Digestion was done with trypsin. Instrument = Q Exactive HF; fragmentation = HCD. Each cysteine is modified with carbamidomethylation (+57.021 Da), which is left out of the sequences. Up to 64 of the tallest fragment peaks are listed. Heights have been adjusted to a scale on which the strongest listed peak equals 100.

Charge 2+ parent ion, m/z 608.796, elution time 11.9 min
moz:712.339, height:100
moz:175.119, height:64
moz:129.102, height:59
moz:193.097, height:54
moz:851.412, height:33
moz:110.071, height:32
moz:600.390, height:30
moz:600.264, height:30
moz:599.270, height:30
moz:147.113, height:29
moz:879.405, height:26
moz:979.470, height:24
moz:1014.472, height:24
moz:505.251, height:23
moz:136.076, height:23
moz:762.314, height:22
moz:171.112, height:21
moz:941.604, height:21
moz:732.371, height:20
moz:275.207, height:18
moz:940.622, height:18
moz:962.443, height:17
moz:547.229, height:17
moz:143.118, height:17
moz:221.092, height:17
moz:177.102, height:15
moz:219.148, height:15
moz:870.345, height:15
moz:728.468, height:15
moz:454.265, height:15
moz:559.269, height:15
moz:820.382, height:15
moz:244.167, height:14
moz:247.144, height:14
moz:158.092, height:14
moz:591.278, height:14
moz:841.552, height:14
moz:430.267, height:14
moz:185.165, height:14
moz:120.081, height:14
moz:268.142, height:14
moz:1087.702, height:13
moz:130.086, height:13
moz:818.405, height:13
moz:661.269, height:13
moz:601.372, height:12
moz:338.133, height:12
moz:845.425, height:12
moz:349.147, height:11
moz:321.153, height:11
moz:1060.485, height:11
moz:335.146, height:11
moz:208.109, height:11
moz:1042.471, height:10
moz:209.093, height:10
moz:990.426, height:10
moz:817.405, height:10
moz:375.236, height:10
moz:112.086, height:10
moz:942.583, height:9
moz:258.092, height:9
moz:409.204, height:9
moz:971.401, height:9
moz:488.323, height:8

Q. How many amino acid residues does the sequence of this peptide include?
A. Residue count: 9.

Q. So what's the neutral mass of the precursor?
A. The m/z less the proton mass (1.00728), all multiplied by 2, is 1215.577 Da.

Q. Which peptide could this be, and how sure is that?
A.
* GYQRPYNYR (firm)

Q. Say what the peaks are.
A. immonium R-NH3 at 112.086; immonium Y at 136.076; y_1-NH3 at 158.092; y_1 at 175.119; a_2 at 193.097; b_2 at 221.092; a_3 at 321.153; b_3 at 349.147; b_4 at 505.251; y_5 at 712.339; y_6-NH3 at 851.412; b_7 at 879.405; y_7-NH3 at 979.470; a_8 at 1014.472; b_8 at 1042.471